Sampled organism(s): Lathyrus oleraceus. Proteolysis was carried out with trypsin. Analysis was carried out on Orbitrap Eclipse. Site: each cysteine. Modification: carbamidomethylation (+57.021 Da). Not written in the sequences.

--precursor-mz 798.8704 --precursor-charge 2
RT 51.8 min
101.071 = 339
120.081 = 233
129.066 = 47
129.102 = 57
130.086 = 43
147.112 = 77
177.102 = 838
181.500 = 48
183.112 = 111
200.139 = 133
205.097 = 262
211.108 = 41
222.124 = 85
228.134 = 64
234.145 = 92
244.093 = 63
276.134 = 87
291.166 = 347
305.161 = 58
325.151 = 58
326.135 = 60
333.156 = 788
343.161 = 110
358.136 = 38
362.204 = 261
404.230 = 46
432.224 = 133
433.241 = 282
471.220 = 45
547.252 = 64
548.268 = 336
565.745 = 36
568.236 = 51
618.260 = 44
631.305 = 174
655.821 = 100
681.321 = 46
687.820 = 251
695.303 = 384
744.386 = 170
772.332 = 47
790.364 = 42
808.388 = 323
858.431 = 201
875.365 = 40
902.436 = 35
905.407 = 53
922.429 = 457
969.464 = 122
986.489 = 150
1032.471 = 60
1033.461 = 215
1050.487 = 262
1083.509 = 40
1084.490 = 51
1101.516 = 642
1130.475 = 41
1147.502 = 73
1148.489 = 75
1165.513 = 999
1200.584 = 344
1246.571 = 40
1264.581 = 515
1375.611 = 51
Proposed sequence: GFQVDQNLM[+15.9949]DAAGSK
Chance of being right: 0.99
Lower-ranked matches: none close
Formula: C66H105N19O25S | Error: +0.8 ppm | Matched intensity: 91% | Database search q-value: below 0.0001 | Observed mass: 1595.726 Da | Order not fixed by the main ion series: G1-F2
Ion assignments:
101.071 = 339 Imm-Q
120.081 = 233 Imm-F
129.066 = 47 int. AG
129.102 = 57 y_1-H2O+
130.086 = 43 y_1-NH3+
147.112 = 77 y_1+
177.102 = 838 a_2+
181.500 = 48 none
183.112 = 111 none
200.139 = 133 int. QV-CO
205.097 = 262 b_2+
211.108 = 41 none
222.124 = 85 none
228.134 = 64 int. QV
234.145 = 92 y_2+
244.093 = 63 int. DQ
276.134 = 87 int. FQ
291.166 = 347 y_3+
305.161 = 58 a_3+
325.151 = 58 none
326.135 = 60 none
333.156 = 788 b_3+
343.161 = 110 int. QVD
358.136 = 38 int. DQN
362.204 = 261 y_4+
404.230 = 46 a_4+
432.224 = 133 b_4+
433.241 = 282 y_5+
471.220 = 45 int. QVDQ
547.252 = 64 b_5+
548.268 = 336 y_6+
565.745 = 36 none
568.236 = 51 none
618.260 = 44 none
631.305 = 174 y_7-CH4SO+
655.821 = 100 none
681.321 = 46 none
687.820 = 251 y_13-H2O++
695.303 = 384 y_7+
744.386 = 170 y_8-CH4SO+
772.332 = 47 b_7-NH3+
790.364 = 42 prec-NH3++
808.388 = 323 y_8+
858.431 = 201 y_9-CH4SO+
875.365 = 40 none
902.436 = 35 b_8+
905.407 = 53 y_9-NH3+
922.429 = 457 y_9+
969.464 = 122 none
986.489 = 150 y_10-CH4SO+
1032.471 = 60 y_10-H2O+
1033.461 = 215 y_10-NH3+
1050.487 = 262 y_10+
1083.509 = 40 none
1084.490 = 51 none
1101.516 = 642 y_11-CH4SO+
1130.475 = 41 none
1147.502 = 73 y_11-H2O+
1148.489 = 75 y_11-NH3+
1165.513 = 999 y_11+
1200.584 = 344 y_12-CH4SO+
1246.571 = 40 y_12-H2O+
1264.581 = 515 y_12+
1375.611 = 51 y_13-NH3+